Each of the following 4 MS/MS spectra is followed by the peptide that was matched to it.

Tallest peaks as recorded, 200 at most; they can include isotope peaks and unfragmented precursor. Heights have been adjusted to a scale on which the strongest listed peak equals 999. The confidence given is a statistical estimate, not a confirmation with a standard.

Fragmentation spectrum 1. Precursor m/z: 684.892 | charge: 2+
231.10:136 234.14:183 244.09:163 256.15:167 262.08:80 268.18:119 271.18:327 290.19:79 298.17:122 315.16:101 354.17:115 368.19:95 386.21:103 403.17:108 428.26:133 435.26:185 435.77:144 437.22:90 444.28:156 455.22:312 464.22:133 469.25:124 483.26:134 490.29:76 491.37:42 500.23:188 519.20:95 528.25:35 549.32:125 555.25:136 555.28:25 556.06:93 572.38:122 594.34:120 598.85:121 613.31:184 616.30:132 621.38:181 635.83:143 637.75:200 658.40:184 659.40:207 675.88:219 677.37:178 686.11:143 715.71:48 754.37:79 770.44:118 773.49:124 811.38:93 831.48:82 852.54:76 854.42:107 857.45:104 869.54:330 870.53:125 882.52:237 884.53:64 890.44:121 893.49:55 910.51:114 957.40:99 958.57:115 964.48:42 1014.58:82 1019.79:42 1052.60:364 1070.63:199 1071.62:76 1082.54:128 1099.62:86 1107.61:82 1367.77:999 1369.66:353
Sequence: AGGLNSPLSKPLSK
Certainty: 90%
Monoisotopic mass: 1367.7773 Da | Bonds covered: 6 of 13
Annotation: y2 (234.14) | y4 (444.28) | y5 (572.38) | y6 (659.40) | precursor-H2O++ (675.88) | y8 (869.54) | y10-H2O (1052.60) | y10 (1070.63)

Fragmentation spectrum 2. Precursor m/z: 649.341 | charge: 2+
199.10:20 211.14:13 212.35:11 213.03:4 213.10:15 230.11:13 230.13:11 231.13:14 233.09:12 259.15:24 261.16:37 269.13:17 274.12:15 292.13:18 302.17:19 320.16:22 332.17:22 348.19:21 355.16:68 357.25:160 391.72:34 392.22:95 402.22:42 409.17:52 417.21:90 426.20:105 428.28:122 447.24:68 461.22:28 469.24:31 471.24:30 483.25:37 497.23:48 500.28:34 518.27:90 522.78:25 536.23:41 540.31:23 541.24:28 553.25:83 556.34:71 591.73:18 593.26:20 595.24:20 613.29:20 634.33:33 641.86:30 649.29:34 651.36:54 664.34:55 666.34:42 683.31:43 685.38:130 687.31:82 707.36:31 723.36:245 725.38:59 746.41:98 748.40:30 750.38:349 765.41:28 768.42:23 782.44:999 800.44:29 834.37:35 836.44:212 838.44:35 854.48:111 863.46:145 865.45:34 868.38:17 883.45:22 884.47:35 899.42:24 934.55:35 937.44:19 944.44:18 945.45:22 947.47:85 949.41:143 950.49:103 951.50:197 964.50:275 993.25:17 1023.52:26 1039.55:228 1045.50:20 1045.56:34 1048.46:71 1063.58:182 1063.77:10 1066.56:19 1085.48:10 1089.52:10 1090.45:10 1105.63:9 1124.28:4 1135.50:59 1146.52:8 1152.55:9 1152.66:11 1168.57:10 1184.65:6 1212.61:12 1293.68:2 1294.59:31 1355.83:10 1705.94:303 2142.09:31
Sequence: SFLSISYPVER
Certainty: 90%
Monoisotopic mass: 1296.6714 Da | Bonds covered: 5 of 10
Annotation: b4-H2O (417.21) | y4 (500.28) | y6 (750.38) | y7 (863.46) | y8 (950.49) | y9-H2O (1045.56) | y9 (1063.58)

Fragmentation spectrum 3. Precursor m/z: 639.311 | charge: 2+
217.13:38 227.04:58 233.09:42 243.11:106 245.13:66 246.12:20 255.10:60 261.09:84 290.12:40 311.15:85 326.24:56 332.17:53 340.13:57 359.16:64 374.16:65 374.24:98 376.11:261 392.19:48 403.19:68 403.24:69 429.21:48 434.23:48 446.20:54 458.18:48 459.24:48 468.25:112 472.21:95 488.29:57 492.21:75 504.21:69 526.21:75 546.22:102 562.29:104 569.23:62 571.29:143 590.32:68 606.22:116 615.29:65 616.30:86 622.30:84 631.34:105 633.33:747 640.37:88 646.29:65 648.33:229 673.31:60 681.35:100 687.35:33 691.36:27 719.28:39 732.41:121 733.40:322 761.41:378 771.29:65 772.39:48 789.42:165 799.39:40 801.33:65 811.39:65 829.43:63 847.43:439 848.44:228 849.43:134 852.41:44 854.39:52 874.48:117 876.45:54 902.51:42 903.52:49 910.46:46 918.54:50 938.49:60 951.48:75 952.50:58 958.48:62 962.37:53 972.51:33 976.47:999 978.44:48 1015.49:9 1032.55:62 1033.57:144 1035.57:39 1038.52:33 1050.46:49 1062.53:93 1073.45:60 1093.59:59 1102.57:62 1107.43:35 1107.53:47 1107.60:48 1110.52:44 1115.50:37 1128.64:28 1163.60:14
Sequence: GLMEDVMQNIK
Certainty: 99%
Monoisotopic mass: 1276.6155 Da | Bonds covered: 6 of 10
Annotation: y3 (374.24) | b5 (546.22) | y5-NH3 (616.30) | y5 (633.33) | y6 (732.41) | y7-H2O (829.43) | y7 (847.43) | y8-H2O (958.48) | y8 (976.47) | y9 (1107.53)

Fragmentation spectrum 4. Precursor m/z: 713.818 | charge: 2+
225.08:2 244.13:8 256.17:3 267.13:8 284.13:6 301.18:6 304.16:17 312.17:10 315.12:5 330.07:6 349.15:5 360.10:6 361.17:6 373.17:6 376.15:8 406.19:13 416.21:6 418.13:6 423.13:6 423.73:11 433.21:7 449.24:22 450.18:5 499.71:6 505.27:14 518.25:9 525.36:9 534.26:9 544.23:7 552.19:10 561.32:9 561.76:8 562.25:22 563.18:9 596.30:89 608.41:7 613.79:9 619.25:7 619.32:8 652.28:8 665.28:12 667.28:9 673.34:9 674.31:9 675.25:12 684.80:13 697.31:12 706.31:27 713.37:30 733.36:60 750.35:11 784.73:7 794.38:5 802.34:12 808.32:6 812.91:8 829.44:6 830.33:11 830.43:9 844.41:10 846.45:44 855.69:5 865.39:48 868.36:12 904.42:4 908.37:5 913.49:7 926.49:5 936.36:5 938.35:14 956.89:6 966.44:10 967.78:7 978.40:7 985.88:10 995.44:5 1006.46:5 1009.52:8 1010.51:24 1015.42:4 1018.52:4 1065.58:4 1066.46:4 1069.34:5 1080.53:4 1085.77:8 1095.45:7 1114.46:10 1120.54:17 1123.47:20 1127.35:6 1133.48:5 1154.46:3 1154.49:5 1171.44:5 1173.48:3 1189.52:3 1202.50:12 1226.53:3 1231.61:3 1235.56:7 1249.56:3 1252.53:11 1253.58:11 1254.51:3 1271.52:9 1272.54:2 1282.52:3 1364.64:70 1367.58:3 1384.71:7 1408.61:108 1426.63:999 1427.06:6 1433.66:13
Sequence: RVSFEMDEEER
Certainty: 90%
Monoisotopic mass: 1425.6194 Da | Bonds covered: 6 of 10
Annotation: y2 (304.16) | y4-H2O (544.23) | y4 (562.25) | b5 (619.32) | b6 (750.35) | y6 (808.32) | b7 (865.39) | b9 (1123.47) | y9 (1171.44) | b10 (1252.53) | precursor (1426.63)

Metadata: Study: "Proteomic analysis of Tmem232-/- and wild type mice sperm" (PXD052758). Species of origin: Mus musculus. Protease for the digest: trypsin. Spectrometer: timsTOF Pro. Fragment m/z values are singly charged equivalents where a charge could be assigned, and as recorded otherwise.